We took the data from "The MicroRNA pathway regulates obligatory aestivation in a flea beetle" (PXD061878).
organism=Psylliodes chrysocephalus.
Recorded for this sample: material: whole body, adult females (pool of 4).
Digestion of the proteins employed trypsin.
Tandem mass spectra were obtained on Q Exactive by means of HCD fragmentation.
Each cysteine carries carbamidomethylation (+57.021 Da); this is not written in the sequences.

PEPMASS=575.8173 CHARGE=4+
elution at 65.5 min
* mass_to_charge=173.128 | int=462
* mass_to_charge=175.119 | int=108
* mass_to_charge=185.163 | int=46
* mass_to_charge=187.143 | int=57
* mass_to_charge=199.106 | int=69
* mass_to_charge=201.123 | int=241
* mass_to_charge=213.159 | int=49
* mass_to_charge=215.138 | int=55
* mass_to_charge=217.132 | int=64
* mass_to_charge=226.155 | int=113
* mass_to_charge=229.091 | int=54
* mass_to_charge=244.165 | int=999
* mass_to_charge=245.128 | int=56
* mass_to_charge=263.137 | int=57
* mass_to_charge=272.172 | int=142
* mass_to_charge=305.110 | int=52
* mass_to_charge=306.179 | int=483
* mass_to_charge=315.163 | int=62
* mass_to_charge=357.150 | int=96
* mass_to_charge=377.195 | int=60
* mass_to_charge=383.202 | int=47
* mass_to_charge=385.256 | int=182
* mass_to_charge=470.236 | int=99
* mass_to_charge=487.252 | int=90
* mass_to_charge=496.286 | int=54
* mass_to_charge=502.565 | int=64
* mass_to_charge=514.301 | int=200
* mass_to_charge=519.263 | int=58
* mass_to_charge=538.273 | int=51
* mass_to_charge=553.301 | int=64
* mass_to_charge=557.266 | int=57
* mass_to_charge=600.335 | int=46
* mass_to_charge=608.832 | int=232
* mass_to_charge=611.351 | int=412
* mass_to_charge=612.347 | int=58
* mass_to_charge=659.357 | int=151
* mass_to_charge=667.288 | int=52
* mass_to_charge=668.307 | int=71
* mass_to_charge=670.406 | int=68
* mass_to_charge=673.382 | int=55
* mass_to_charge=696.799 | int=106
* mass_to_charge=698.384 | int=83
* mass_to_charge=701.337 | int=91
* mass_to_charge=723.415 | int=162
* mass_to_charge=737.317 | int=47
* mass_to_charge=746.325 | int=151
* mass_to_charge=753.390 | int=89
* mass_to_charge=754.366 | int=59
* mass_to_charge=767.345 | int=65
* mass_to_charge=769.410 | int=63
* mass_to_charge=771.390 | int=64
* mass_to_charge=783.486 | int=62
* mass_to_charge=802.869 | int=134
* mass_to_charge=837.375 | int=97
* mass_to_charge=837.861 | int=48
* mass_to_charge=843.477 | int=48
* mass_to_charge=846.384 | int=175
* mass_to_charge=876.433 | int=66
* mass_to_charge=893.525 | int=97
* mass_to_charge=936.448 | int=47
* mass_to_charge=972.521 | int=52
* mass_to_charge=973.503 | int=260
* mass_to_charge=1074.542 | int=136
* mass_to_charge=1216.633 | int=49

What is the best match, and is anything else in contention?
1. NNQISLTLVTPFEGLSVKDPK [very strong, 99%]

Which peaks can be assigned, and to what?
y_2 = 244.165; y_6 = 673.382; y_8 = 843.477; y_9 = 972.521; y_11++ = 608.832; y_12++ = 659.357; b_2 = 229.091; b_3 = 357.150; b_4 = 470.236; b_5 = 557.266; b_7 = 771.390; y_2-H2O = 226.155; b_7-H2O = 753.390; b_7-NH3 = 754.366